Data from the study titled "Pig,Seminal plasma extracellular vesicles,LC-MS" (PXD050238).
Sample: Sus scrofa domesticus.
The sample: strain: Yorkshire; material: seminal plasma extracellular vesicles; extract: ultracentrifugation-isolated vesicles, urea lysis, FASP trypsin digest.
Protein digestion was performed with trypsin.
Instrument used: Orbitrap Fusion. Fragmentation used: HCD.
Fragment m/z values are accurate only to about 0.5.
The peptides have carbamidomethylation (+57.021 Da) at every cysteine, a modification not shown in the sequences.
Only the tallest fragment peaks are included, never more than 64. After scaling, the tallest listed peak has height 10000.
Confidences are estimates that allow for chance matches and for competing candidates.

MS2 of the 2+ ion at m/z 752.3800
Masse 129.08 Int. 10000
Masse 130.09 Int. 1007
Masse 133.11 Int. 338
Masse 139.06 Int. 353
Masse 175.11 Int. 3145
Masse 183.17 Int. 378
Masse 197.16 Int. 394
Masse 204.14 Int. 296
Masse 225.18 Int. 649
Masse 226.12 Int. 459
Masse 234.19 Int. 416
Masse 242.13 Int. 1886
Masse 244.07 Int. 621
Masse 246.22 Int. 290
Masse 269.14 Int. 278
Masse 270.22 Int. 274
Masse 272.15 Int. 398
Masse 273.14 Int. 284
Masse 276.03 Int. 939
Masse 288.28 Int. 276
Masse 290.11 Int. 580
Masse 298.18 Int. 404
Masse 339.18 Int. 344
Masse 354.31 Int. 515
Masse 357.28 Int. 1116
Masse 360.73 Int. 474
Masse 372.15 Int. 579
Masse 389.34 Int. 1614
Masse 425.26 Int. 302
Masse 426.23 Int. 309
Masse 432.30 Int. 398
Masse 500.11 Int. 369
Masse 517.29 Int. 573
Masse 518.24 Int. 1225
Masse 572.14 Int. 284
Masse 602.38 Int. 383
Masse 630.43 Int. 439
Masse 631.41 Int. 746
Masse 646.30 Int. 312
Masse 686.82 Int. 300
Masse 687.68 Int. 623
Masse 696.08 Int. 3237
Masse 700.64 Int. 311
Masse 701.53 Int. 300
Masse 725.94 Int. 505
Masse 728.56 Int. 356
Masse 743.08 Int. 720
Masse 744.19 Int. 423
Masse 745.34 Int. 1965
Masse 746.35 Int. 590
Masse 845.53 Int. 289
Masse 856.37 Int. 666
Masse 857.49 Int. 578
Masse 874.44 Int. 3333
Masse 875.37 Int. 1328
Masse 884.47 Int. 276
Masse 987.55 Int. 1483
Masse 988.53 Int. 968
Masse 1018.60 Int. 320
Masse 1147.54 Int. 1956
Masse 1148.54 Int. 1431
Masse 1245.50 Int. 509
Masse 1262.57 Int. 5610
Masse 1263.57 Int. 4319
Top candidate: LKDCIENLEVDR [almost certain, 99%]
Mods: only the fixed ones | Elemental formula: C62H106N18O23S | Calculated mass: 1502.7399 Da | Mass error: +3.7 ppm | Share of listed intensity explained: 61% | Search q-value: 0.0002 | Measured neutral mass: 1502.745 Da
Matched peaks: 175.11: y1; 290.11: y2; 389.34: y3; 518.24: y4; 631.41: y5; 745.34: y6; 874.44: y7; 987.55: y8; 1147.54: y9; 1262.57: y10; 696.08: y11++; 242.13: b2; 357.28: b3; 517.29: b4; 630.43: b5; 272.15: y2-H2O; 372.15: y3-NH3; 1245.50: y10-NH3; 225.18: b2-NH3; 339.18: b3-H2O; 602.38: a5; 746.35: y6 isotope; 875.37: y7 isotope; 988.53: y8 isotope; 1148.54: y9 isotope; 1263.57: y10 isotope